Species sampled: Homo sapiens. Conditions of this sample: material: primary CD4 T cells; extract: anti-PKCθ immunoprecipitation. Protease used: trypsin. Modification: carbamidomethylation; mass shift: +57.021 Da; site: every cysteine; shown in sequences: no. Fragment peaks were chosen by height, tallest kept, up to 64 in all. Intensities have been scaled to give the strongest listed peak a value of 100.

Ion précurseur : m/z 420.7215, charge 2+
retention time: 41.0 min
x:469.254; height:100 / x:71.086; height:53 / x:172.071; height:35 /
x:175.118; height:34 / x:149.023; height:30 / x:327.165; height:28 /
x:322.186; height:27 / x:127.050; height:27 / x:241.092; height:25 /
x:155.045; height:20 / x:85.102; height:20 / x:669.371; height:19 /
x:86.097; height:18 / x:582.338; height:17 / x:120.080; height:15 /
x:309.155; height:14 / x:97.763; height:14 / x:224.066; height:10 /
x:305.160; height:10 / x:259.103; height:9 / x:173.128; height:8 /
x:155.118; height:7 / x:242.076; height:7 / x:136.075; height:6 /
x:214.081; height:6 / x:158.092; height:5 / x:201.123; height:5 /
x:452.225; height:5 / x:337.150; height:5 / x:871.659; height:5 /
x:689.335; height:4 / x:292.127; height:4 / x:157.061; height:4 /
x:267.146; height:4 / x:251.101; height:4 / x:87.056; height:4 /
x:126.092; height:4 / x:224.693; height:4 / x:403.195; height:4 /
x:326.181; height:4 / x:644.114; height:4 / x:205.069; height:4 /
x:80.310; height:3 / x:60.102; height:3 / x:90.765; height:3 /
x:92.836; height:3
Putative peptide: GNSLFFR
How sure: near certain, 99%
Modifications: none; Formula: C39H57N11O10; Theoretical neutral mass: 839.4290 Da; Intensity explained: 57%; Bond coverage: 5 of 6; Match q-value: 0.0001; Protein: Mitochondrial carrier homolog 2 (MTCH2, Q9Y6C9); Residues the ladder does not order: G1-N2
Ions assigned:
* 175.12 = y1 +R
* 322.19 = y2 +F
* 469.25 = y3 +F
* 582.34 = y4 +L
* 669.37 = y5 +S
* 172.07 = b2 +GN
* 259.10 = b3 +S
* 158.09 = y1-17
* 305.16 = y2-17
* 452.23 = y3-17
* 326.18 = y5-18^2
* 155.05 = b2-17
* 241.09 = b3-18
* 242.08 = b3-17
* 173.13 = internal-SL-28
* 201.12 = internal-SL
* 86.10 = imm L/I
* 87.06 = imm N
* 120.08 = imm F